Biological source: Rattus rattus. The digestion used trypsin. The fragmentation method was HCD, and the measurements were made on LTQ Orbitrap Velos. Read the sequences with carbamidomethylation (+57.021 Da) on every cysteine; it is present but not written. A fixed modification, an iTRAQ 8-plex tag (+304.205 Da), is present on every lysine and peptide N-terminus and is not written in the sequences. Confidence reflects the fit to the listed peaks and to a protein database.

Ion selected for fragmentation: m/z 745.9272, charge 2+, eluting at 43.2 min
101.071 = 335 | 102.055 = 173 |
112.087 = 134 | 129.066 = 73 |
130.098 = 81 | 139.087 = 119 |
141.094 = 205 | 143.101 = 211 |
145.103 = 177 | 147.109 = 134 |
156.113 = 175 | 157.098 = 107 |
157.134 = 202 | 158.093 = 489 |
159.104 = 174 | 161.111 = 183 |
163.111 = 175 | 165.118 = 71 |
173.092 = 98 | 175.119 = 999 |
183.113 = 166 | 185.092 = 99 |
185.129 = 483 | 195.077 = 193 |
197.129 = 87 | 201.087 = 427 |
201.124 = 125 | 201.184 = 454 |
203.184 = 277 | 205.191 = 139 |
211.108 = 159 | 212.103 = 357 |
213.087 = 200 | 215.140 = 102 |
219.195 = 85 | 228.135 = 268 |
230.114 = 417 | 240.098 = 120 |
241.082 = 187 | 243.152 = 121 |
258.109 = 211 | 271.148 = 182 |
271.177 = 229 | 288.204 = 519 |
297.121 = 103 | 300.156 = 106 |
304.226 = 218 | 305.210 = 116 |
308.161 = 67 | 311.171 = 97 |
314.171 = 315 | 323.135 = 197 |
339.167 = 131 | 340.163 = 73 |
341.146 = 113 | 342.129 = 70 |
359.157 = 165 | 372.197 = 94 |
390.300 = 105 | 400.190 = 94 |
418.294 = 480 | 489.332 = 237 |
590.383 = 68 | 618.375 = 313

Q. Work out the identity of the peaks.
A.
ion	m/z
y1	175.119
y2	288.204
b1	418.294
b2	489.332
b3	618.375
y1-NH3	158.093
y2-NH3	271.177
a1	390.300
a3	590.383
internal AEV	300.156
internal TQE-H2O	341.146
internal TQE	359.157
imm Q	101.071
imm E	102.055
imm R-NH3	112.087
tag ion	305.210

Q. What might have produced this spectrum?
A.
1) LAEVQTQELR	99%

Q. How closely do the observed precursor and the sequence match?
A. The computed m/z is 745.9276; the error is therefore -0.6 ppm.

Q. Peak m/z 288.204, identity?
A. Peak at m/z 288.204, assigned y2: the last 2 residues (LR), charge 1+.

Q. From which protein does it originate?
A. Diablo IAP-binding mitochondrial protein (Diablol1, D4A7Z5, Rattus norvegicus), residues 223 to 232 (not unique: other genes encoding it, 1).